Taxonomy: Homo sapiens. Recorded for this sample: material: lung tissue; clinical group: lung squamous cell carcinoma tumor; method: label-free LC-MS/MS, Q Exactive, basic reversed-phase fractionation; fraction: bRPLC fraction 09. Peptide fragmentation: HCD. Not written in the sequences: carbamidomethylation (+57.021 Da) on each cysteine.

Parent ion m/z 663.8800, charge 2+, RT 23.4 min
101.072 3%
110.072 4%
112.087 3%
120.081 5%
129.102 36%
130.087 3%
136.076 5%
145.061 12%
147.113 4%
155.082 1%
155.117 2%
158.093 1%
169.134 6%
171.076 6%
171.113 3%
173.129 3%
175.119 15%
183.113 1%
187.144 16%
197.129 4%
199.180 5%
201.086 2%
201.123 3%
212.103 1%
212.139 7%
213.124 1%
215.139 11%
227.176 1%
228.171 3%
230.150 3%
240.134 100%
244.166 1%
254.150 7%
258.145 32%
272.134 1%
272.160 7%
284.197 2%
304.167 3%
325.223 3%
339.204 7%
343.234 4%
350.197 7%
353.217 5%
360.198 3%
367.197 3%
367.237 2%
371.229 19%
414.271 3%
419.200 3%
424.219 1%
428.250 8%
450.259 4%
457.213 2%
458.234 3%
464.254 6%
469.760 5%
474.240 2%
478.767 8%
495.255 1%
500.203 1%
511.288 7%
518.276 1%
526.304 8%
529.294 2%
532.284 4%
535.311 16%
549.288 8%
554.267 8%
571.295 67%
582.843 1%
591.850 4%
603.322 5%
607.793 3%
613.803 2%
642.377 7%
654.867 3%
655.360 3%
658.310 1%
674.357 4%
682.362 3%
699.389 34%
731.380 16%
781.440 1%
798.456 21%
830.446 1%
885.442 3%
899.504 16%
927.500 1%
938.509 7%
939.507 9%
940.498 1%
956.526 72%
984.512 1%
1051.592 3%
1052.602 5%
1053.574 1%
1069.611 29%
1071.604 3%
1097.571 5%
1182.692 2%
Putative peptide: (+43.01)-TILGTVKPNANR (99%)
Elemental formula: C56H99N19O18 | Matched intensity: 73% | Bond coverage: 10 of 11 | Protein: Galectin-3 (LGALS3, P17931) | Residues: 133-144 | Taxon: Homo sapiens | Residues the ladder does not order: A10-N11
Annotated peaks:
ion	m/z
b2-H2O	240.134
y9	956.526
y5	571.295
y6	699.389
b2	258.145
y10	1069.611
y7	798.456
b3	371.229
y8	899.504
y10++	535.311
y1	175.119
b1	145.061
y9-NH3	939.507
y9++	478.767
y10-H2O++	526.304
y5-NH3	554.267
b4	428.250
b5-H2O	511.288
internal-LGT	272.160
y6++	350.197
y9-H2O	938.509
internal-LGT-H2O	254.150
y9-H2O++	469.760
b3-H2O	353.217
internal-IL-CO	199.180
y10-H2O iso1	1052.602
a3	343.234
y8++	450.259
y11++	591.850
internal-LG	171.113
internal-VK	228.171
y10-H2O	1051.592
internal-VKP	325.223
prec-NH3++	655.360
internal-TV-CO	173.129
a2	230.150
imm. R-NH3	112.087
internal-TV	201.123
prec-H2O++	654.867
y6-NH3	682.362
y3	360.198
internal-ILG	284.197
y4	474.240
b5	529.294
y4-NH3	457.213
y11	1182.692
y2-NH3	272.134
internal-IL	227.176
internal-TV-H2O	183.113
y11-H2O++	582.843
internal-PN	212.103
y1-NH3	158.093